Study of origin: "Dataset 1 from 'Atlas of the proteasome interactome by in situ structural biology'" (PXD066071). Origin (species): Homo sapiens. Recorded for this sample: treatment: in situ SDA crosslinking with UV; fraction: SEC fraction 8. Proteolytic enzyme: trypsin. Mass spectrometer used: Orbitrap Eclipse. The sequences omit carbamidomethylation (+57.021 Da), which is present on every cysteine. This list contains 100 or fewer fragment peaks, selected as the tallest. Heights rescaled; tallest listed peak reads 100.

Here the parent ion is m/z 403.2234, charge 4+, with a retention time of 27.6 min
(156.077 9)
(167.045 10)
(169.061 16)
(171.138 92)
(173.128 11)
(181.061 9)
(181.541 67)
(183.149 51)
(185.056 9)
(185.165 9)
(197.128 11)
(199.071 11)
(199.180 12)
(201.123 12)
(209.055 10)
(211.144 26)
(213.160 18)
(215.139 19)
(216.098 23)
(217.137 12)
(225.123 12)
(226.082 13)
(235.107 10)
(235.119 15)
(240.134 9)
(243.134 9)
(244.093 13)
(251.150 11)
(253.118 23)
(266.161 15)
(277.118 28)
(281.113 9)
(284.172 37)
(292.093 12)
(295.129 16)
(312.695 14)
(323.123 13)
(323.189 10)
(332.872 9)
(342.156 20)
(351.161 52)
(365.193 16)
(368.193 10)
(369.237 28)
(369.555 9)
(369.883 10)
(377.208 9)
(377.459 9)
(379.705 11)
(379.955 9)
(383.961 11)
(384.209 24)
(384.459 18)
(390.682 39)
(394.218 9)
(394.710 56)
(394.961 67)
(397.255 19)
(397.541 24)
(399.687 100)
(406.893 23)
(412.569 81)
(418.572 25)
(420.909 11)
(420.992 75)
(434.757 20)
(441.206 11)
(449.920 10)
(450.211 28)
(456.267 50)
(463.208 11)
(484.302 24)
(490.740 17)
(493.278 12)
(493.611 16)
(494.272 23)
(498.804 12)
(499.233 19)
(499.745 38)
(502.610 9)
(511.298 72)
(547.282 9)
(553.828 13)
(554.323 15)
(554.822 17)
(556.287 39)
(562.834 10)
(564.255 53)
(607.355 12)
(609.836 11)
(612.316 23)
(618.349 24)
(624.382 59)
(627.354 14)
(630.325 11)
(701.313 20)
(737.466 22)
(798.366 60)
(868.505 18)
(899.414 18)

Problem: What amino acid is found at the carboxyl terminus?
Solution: Lysine [K].

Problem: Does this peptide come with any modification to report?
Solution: No, nothing to report.

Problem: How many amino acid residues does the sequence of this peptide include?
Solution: 13 residues.

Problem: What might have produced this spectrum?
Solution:
1. NELEQKMLLNLHK, 0.99

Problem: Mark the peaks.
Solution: 216.098 is a2; 226.082 is b2-H2O; 244.093 is b2; 266.161 is y2-H2O; 284.172 is y2; 312.695 is y5^2; 332.872 is y8^3; 365.193 is internal NLH; 369.237 is y6^2; 397.255 is y3; 418.572 is y10^3; 434.757 is y7^2; 456.267 is y11^3; 494.272 is y4-NH3; 498.804 is y8^2; 511.298 is y4; 554.323 is y9-NH3^2; 554.822 is y9-NH3^2 M+1; 562.834 is y9^2; 607.355 is y5-NH3; 618.349 is y10-H2O^2; 624.382 is y5; 627.354 is y10^2; 737.466 is y6; 868.505 is y7

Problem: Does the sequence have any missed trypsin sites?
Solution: Missed cleavage count: 1; located after K6.